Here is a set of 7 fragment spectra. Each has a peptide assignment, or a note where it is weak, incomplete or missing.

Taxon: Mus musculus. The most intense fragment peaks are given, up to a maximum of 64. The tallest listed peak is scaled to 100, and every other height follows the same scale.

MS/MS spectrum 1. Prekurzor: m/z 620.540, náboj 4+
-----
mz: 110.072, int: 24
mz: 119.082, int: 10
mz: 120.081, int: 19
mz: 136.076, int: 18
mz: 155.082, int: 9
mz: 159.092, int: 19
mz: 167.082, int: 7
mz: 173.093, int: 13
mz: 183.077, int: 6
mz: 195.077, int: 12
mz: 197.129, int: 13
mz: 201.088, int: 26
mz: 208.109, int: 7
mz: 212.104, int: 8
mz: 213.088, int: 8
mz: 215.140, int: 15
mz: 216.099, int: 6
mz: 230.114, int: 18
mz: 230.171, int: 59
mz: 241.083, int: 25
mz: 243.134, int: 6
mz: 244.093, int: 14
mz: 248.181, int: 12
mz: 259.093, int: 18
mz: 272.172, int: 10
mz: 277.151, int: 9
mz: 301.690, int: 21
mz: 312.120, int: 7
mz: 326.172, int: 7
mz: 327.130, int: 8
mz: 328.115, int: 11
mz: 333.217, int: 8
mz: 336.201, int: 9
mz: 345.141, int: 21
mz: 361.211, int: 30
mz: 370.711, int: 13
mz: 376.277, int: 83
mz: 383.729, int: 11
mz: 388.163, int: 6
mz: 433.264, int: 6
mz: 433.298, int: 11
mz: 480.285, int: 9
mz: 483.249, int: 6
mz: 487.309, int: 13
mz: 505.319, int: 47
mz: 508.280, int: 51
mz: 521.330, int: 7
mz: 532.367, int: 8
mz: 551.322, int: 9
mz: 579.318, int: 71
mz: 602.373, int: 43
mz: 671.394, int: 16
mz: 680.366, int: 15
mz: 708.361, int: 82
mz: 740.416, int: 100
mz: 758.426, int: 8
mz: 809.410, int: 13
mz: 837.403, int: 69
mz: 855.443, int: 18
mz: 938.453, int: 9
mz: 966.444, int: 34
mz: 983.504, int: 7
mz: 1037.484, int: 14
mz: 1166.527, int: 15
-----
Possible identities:
1. (tmt)-MFAEEEAELTQDSS(ph)PEK(tmt) (98%)
Protein's organism: Mus musculus
Residues the ladder does not order: L9-S14
Peak labels: 376.28 -> y1, 505.32 -> y2, 602.37 -> y3, 301.69 -> y3 2+, 361.21 -> b1, 508.28 -> b2, 579.32 -> b3, 708.36 -> b4, 837.40 -> b5, 966.44 -> b6, 1037.48 -> b7, 1166.53 -> b8, 487.31 -> y2-H2O, 671.39 -> y4-H3PO4, 336.20 -> y4-H3PO4 2+, 758.43 -> y5-H3PO4, 333.22 -> a1, 480.29 -> a2, 551.32 -> a3, 680.37 -> a4, 809.41 -> a5, 938.45 -> a6, 173.09 -> int. AE-CO, 183.08 -> int. AE-H2O, 197.13 -> int. LT-H2O, 201.09 -> int. AE, 212.10 -> int. TQ-H2O, 215.14 -> int. LT, 216.10 -> int. QD-CO, 230.11 -> int. TQ, 241.08 -> int. EE-H2O, 243.13 -> int. EL, 244.09 -> int. QD, 259.09 -> int. EE, 327.13 -> int. TQD-H2O, 345.14 -> int. TQD, 120.08 -> immonium F, 230.17 -> whole tag

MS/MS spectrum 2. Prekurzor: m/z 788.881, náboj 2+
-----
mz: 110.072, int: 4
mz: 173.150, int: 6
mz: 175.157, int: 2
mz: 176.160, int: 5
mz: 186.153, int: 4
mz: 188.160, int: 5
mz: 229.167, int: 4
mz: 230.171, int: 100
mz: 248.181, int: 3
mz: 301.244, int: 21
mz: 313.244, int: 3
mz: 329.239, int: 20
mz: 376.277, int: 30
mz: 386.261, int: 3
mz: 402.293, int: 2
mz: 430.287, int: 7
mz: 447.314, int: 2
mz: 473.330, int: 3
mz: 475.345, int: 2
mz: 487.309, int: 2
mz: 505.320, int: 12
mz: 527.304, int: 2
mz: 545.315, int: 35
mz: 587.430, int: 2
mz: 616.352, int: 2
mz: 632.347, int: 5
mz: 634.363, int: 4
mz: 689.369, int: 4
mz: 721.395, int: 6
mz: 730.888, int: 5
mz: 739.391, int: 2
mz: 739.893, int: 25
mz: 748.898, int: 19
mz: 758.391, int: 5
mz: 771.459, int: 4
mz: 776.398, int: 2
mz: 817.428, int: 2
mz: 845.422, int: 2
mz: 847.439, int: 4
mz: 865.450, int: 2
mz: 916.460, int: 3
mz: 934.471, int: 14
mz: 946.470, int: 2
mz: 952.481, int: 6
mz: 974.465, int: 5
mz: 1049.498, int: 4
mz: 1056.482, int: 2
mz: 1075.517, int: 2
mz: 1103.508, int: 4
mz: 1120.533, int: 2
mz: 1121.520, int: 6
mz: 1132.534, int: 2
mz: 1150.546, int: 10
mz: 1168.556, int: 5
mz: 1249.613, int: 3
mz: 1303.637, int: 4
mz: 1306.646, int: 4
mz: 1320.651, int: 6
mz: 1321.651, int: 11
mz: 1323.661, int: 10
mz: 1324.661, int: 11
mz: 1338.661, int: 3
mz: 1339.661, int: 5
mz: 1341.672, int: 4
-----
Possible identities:
1. (tmt)-VTDSGS(ph)SEEK(tmt) (85%)
2. (tmt)-VTDSGSS(ph)EEK(tmt) (15%)
Positional isomers that this scan does not fully resolve.
Protein's organism: Mus musculus
Residues the ladder does not order: none
Peak labels (top candidate): 376.28 -> y1, 505.32 -> y2, 634.36 -> y3, 721.40 -> y4, 329.24 -> b1, 430.29 -> b2, 545.32 -> b3, 632.35 -> b4, 689.37 -> b5, 487.31 -> y2-H2O, 616.35 -> y3-H2O, 847.44 -> y6-H3PO4, 934.47 -> y7-H3PO4, 1049.50 -> y8-H3PO4, 1150.55 -> y9-H3PO4, 527.30 -> b3-H2O, 758.39 -> b6-H3PO4, 845.42 -> b7-H3PO4, 974.47 -> b8-H3PO4, 1103.51 -> b9-H3PO4, 301.24 -> a1, 402.29 -> a2, 739.89 -> parent-H3PO4 2+, 230.17 -> whole tag

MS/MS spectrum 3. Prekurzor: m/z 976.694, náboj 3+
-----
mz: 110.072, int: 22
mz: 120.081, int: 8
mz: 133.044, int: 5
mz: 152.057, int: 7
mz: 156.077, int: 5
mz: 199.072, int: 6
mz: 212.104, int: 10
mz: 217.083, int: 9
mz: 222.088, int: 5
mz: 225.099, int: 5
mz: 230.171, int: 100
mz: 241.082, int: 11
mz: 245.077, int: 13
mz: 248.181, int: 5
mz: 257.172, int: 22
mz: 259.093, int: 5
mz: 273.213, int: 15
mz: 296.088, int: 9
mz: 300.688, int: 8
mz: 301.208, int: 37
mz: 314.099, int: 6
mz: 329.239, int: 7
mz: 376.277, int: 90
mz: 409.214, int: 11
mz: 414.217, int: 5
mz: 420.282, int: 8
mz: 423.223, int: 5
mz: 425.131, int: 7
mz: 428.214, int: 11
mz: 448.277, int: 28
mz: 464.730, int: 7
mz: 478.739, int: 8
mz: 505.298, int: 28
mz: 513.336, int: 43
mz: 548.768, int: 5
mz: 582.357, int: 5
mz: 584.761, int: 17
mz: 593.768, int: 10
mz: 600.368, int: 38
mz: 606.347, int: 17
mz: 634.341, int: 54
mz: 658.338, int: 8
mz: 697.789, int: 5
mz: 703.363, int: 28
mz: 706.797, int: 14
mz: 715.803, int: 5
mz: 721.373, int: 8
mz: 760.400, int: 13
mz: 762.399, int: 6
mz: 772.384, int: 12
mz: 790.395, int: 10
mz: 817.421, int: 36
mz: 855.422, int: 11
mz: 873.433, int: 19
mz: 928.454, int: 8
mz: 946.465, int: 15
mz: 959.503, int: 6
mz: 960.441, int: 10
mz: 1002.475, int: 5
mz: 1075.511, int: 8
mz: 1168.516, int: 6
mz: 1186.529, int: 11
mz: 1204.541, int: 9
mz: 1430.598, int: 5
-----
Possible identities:
1. (tmt)-AFGESS(ph)T(ph)ES(ph)DEDEEEGC(cam)SHK(tmt) (90%)
2. (tmt)-AFGES(ph)ST(ph)ES(ph)DEDEEEGC(cam)SHK(tmt) (5%)
Positional isomers that this scan does not fully resolve.
Protein's organism: Mus musculus
Residues the ladder does not order: S6-D12
Peak labels (top candidate): 376.28 -> y1, 513.34 -> y2, 257.17 -> y2 2+, 600.37 -> y3, 300.69 -> y3 2+, 760.40 -> y4, 817.42 -> y5, 409.21 -> y5 2+, 946.47 -> y6, 1075.51 -> y7, 1204.54 -> y8, 301.21 -> b1, 448.28 -> b2, 505.30 -> b3, 634.34 -> b4, 721.37 -> b5, 582.36 -> y3-H2O, 928.45 -> y6-H2O, 464.73 -> y6-H2O 2+, 1186.53 -> y8-H2O, 593.77 -> y8-H2O 2+, 1430.60 -> y10-H2O, 715.80 -> y10-H2O 2+, 703.36 -> b5-H2O, 790.40 -> b6-H3PO4, 273.21 -> a1, 420.28 -> a2, 606.35 -> a4, 199.07 -> int. ES-H2O, 217.08 -> int. ES, 225.10 -> int. SH, 241.08 -> int. EE-H2O, 245.08 -> int. DE, 259.09 -> int. EE, 110.07 -> immonium H, 120.08 -> immonium F, 133.04 -> immonium C(cam), 230.17 -> whole tag

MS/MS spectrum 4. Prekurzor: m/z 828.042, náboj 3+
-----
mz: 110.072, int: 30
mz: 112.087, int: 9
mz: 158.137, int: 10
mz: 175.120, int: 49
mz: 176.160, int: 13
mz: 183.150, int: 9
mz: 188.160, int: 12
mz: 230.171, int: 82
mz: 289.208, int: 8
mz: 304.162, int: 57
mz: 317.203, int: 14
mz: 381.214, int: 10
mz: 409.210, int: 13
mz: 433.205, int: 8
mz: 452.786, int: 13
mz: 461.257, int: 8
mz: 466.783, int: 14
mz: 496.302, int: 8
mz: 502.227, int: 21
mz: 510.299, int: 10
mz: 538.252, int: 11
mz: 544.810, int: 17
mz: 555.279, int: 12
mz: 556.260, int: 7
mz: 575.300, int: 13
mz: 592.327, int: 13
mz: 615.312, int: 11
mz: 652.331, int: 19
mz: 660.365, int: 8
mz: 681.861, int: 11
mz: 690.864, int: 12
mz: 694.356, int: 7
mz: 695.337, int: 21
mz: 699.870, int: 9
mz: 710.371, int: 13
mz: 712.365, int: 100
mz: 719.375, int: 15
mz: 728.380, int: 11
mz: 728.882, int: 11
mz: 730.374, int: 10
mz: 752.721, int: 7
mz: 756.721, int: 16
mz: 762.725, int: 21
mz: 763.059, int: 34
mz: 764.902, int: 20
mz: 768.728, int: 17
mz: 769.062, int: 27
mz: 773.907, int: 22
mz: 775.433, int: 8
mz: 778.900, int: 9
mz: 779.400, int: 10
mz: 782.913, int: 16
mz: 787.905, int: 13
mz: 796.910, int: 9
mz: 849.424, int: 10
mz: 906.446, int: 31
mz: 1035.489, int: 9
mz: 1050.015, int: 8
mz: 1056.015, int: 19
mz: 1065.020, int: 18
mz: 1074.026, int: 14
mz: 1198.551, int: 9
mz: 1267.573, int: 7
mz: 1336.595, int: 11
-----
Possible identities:
1. (tmt)-SGSNK(tmt)SS(ph)YEGHPLS(ph)EER (90%)
2. (tmt)-SGSNK(tmt)S(ph)SYEGHPLS(ph)EER (5%)
Positional isomers that this scan does not fully resolve.
Protein's organism: Mus musculus
Residues the ladder does not order: G2-S3, S7-S14
Peak labels (top candidate): 175.12 -> y1, 304.16 -> y2, 433.21 -> y3, 317.20 -> b1, 461.26 -> b3, 575.30 -> b4, 466.78 -> b5 2+, 510.30 -> b6 2+, 502.23 -> y4-H3PO4, 615.31 -> y5-H3PO4, 712.37 -> y6-H3PO4, 849.42 -> y7-H3PO4, 906.45 -> y8-H3PO4, 1035.49 -> y9-H3PO4, 1198.55 -> y10-H3PO4, 544.81 -> b7-H3PO4 2+, 690.86 -> b9-H3PO4 2+, 719.38 -> b10-H3PO4 2+, 787.91 -> b11-H3PO4 2+, 289.21 -> a1, 110.07 -> immonium H, 112.09 -> immonium R-NH3, 230.17 -> whole tag

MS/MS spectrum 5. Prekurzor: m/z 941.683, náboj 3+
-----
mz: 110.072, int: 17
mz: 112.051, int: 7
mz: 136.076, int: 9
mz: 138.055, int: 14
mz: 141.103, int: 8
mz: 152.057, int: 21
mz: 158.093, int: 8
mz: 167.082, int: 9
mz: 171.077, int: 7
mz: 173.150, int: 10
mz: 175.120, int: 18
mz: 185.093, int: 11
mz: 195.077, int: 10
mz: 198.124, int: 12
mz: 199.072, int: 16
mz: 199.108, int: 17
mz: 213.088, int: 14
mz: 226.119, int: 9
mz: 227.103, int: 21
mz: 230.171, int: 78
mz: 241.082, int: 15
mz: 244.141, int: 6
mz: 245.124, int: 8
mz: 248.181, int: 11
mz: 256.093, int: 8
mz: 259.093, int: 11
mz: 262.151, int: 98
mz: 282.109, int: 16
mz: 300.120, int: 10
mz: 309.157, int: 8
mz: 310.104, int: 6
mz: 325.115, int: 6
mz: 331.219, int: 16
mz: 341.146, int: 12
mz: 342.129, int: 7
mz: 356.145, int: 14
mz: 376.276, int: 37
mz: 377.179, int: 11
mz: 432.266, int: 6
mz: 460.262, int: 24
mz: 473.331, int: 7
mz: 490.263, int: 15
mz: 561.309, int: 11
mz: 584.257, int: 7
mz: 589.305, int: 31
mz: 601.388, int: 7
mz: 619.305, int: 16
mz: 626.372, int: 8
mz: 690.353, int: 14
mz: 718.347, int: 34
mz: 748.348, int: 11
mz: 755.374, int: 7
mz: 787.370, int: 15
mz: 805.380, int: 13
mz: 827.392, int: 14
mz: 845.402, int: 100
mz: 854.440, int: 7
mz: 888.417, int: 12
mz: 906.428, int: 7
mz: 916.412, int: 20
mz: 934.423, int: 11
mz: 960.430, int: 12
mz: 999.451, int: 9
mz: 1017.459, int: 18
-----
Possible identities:
1. (tmt)-TEEESET(ph)ES(ph)EGS(ph)VDPEELDSR (95%)
Protein's organism: Mus musculus
Residues the ladder does not order: T7-V13
Peak labels: 175.12 -> y1, 262.15 -> y2, 377.18 -> y3, 490.26 -> y4, 619.31 -> y5, 748.35 -> y6, 845.40 -> y7, 960.43 -> y8, 331.22 -> b1, 460.26 -> b2, 589.31 -> b3, 718.35 -> b4, 805.38 -> b5, 934.42 -> b6, 158.09 -> y1-NH3, 244.14 -> y2-H2O, 245.12 -> y2-NH3, 827.39 -> y7-H2O, 787.37 -> b5-H2O, 916.41 -> b6-H2O, 1017.46 -> b7-H3PO4, 432.27 -> a2, 561.31 -> a3, 690.35 -> a4, 906.43 -> a6, 185.09 -> int. DP-CO, 199.11 -> int. PE-CO, 213.09 -> int. DP, 227.10 -> int. PE, 241.08 -> int. EE-H2O, 259.09 -> int. EE, 342.13 -> int. DPE, 356.15 -> int. PEE, 584.26 -> int. PEELD, 230.17 -> whole tag

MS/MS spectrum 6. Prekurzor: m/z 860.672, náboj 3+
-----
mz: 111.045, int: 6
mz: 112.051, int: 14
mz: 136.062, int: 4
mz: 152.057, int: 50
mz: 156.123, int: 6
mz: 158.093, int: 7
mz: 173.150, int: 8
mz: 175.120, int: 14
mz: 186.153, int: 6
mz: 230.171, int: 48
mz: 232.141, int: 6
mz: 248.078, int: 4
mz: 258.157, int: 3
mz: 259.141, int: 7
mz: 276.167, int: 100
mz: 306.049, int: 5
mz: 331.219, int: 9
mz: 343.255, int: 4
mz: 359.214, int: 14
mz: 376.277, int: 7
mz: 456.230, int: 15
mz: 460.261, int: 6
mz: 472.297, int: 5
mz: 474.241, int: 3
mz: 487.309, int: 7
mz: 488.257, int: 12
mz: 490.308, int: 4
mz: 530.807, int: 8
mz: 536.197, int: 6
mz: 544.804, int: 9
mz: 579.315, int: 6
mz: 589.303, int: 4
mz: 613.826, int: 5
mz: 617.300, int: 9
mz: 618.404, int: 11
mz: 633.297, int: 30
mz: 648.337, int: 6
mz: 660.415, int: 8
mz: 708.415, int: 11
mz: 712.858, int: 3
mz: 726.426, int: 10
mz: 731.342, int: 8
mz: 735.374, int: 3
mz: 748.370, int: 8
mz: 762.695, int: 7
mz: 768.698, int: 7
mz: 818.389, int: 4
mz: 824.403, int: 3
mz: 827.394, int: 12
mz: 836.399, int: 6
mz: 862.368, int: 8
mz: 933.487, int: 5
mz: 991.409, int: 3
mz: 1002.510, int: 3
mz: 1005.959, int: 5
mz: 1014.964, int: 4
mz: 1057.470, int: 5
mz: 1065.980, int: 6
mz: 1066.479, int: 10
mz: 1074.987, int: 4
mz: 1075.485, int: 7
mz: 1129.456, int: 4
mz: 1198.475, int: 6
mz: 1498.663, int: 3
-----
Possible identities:
1. (tmt)-EEENK(tmt)S(ph)S(ph)S(ph)EGGDAGNDTR (99%)
Protein's organism: Mus musculus
Residues the ladder does not order: G10-D12, A13-D16
Peak labels: 175.12 -> y1, 276.17 -> y2, 633.30 -> y6, 862.37 -> y9, 991.41 -> y10, 359.21 -> b1, 488.26 -> b2, 617.30 -> b3, 731.34 -> b4, 544.80 -> b5 2+, 158.09 -> y1-NH3, 258.16 -> y2-H2O, 259.14 -> y2-NH3, 579.32 -> b6-H3PO4 2+, 331.22 -> a1, 460.26 -> a2, 589.30 -> a3, 230.17 -> whole tag

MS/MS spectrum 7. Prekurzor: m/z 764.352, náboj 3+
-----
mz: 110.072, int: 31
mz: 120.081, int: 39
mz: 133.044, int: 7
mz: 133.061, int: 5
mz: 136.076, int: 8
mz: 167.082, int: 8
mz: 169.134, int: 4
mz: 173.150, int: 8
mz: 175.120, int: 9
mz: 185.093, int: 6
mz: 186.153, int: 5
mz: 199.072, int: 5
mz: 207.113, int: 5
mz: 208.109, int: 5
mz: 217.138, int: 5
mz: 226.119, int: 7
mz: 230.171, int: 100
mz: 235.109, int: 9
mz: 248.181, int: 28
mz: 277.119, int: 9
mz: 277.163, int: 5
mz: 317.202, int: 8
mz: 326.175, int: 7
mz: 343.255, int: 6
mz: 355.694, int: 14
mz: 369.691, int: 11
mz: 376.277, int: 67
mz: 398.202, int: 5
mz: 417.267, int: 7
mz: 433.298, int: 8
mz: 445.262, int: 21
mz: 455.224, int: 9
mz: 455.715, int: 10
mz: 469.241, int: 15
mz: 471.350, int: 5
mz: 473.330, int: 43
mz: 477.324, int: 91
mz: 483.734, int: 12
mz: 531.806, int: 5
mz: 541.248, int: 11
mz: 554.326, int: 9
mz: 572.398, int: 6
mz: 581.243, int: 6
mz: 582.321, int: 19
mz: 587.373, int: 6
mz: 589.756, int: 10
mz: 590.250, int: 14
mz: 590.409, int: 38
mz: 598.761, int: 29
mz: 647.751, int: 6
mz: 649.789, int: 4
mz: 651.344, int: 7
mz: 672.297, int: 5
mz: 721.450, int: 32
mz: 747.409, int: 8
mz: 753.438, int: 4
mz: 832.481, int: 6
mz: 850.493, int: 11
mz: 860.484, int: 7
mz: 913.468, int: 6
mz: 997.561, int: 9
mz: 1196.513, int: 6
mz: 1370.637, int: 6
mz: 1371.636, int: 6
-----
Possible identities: no peptide assigned